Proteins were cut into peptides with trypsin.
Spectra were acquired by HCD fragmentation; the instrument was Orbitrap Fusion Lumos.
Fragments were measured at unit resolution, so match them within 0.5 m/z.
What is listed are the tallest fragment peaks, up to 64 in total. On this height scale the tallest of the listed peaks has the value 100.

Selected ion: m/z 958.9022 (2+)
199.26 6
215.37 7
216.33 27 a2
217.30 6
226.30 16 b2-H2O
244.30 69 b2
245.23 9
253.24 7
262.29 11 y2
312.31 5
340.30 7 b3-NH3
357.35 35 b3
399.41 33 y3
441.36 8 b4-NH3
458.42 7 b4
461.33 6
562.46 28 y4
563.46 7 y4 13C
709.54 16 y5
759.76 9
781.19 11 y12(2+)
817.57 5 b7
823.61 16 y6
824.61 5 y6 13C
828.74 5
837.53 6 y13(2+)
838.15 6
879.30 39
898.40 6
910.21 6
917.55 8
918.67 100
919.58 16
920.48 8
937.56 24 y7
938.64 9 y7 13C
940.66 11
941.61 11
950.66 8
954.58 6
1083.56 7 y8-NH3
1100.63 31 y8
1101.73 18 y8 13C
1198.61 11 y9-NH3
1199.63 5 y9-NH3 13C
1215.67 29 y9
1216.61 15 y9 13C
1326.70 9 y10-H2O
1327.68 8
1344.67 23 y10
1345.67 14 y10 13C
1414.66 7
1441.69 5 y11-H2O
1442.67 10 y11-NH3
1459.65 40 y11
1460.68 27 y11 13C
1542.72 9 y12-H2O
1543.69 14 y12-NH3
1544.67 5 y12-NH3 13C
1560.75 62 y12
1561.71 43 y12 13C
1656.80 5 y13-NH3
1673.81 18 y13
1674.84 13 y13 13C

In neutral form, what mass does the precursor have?
1915.790 Da. Working: subtract the proton mass 1.00728 from the m/z, then multiply by 2.

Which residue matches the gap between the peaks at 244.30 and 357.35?
gap=113.05; residue=leucine or isoleucine (L/I); residue mass=113.08

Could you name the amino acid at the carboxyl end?
The residue is lysine (K).

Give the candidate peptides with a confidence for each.
NELTDEDYNNFYHDK
Confidence in the match: 99%